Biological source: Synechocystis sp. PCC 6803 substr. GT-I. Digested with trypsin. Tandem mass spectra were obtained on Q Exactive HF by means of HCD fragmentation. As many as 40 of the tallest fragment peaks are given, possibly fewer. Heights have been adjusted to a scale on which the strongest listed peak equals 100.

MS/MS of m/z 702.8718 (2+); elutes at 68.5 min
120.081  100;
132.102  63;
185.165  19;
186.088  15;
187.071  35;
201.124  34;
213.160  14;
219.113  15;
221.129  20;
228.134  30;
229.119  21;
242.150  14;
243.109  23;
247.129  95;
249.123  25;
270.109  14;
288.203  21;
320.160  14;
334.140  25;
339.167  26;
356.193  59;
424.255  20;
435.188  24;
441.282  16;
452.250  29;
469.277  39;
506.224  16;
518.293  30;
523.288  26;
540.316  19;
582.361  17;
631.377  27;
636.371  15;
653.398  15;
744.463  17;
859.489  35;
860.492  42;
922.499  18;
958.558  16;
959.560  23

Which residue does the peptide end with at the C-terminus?
Leucine or isoleucine (L/I).

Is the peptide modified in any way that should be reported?
None.

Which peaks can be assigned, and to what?
120.081 immonium F, 247.129 y2+, 132.102 y1+, 356.193 b4+, 469.277 b5+, 187.071 int(GE), 228.134 b2+, 452.250 b5-NH3+, 339.167 b4-NH3+, 249.123 int(TF), 334.140 int(FAD), 435.188 int(GETF), 243.109 int(NAG), 229.119 y2-H2O+, 221.129 int(TF-CO), 922.499 b10-H2O+, 582.361 b6+, 441.282 a5+, 219.113 int(FA), 186.088 int(NA), 636.371 b7-NH3+, 653.398 b7+, 242.150 int(AGL), 320.160 int(TFA)

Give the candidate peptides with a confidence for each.
INAGLLAGETFADL (secure)
Probable co-eluting peptide: VLQSEC[Carbamidomethyl]GQELVDLLTELR (3+), giving 213.160 b2+, 288.203 y2+, 518.293 y4+, 631.377 y5+, 744.463 y6+, 859.489 y7+, 958.558 y8+